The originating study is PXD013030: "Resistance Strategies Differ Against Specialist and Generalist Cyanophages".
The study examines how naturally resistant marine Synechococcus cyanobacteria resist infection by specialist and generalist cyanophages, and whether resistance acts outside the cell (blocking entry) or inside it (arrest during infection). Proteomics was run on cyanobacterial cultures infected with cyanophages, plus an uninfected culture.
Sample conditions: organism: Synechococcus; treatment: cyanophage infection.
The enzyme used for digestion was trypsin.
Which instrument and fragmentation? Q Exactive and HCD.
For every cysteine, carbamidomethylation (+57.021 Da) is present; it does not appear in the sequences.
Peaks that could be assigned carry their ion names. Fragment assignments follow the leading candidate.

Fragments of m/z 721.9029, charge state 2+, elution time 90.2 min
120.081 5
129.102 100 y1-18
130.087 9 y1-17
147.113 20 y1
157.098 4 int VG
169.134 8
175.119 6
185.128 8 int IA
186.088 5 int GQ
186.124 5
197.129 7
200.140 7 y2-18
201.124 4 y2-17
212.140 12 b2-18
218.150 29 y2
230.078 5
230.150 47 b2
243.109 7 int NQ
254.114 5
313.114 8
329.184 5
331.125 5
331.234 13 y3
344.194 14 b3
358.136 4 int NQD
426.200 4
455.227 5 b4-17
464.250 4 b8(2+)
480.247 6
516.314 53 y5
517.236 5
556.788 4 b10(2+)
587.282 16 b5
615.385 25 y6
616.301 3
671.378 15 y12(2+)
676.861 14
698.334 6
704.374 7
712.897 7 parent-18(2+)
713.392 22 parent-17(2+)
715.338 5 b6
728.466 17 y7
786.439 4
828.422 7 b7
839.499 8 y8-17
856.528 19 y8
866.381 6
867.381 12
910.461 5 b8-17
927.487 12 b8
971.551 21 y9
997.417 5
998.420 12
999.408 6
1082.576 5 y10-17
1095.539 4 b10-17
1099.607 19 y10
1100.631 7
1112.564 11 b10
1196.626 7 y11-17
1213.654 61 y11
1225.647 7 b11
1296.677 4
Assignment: TKNQDQLVGQIAK (prob. 0.99)
Modifications: none
Mass error: +1.6 ppm
Share of listed intensity explained: 80%
Bond coverage: 11 of 12
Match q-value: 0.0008